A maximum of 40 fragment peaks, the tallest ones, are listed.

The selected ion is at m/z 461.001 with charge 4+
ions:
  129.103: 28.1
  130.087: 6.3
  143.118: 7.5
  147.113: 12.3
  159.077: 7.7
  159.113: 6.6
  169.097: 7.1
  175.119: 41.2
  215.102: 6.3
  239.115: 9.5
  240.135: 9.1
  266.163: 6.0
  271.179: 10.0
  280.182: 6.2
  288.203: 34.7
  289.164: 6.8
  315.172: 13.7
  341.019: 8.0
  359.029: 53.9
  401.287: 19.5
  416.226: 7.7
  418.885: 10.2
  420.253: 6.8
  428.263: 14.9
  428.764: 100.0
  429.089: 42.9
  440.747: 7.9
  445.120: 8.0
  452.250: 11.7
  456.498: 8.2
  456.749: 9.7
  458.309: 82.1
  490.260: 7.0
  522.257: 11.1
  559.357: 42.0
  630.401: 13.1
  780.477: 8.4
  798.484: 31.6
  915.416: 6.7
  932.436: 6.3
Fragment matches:
m/z 175.119: y1+
m/z 288.203: y2+
m/z 401.287: y3+
m/z 458.309: y4+
m/z 559.357: y5+
m/z 280.182: y5++
m/z 798.484: y8+
m/z 915.416: b8+
m/z 522.257: b9++
m/z 271.179: y2-NH3+
m/z 780.477: y8-H2O+
m/z 456.498: prec-H2O++++
m/z 456.749: prec-NH3++++
m/z 159.077: internal GT
m/z 169.097: internal PA
m/z 239.115: internal TH
m/z 240.135: internal PAA
m/z 266.163: internal HK
Possible sequences:
1. RGTM(+15.99)TNTHKPAATGIIR - firm
PTMs: oxidation on M4 | Elemental formula: C76H133N27O24S | Intensity explained: 48% | Cleavages seen: 7 of 16 | From protein: 40S ribosomal protein S19 (Esi_0187_0055, D7FP92) | Location: 90-106 | Precursor neutral mass: 1839.975 Da | Residues the ladder does not order: R1-H8, P10-A12

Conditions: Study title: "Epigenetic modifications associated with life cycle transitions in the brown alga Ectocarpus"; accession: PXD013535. The sample material stems from Ectocarpus siliculosus. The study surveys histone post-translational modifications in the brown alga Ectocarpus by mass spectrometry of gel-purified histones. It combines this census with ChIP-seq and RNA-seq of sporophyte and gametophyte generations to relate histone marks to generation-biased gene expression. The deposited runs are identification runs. Experimental condition: strain: Ec32; material: histones from isolated nuclei; extract: acid-extracted histones, SDS-PAGE gel band, protease digest. Protein cleavage by trypsin. Acquired on Q Exactive HF-X with HCD.